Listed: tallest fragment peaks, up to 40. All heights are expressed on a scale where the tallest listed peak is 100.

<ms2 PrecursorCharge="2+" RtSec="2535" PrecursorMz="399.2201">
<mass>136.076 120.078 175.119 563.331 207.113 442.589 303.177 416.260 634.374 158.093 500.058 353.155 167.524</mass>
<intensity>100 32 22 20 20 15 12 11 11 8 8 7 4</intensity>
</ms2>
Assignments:
175.119	y(1) +R
303.177	y(3) +AG
416.260	y(4) +L
563.331	y(5) +F
634.374	y(6) +A
158.093	y(1)-17
207.113	a(2)
120.078	imm(F)
136.076	imm(Y)
Best match: YAFLAGR [0.99]
Modified residues: none
Calculated monoisotopic mass: 796.4232 Da
Precursor mass error: +3.1 ppm
Intensity explained: 88%
Bond coverage: 5 of 6
Protein: ABC transporter ATP-binding protein/permease (HMPREF9195_02273, A0AA87NPU2)
Observed mass: 796.426 Da
Stretches of unproven order: A5-G6

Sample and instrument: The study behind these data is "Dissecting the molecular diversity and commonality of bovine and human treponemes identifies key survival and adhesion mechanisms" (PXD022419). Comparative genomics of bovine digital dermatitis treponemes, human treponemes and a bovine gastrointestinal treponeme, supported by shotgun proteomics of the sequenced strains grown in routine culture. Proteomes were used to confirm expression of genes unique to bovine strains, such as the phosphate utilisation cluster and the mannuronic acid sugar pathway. Experimental condition: material: cell pellet. The proteins were cleaved with trypsin. Acquired on Q Exactive.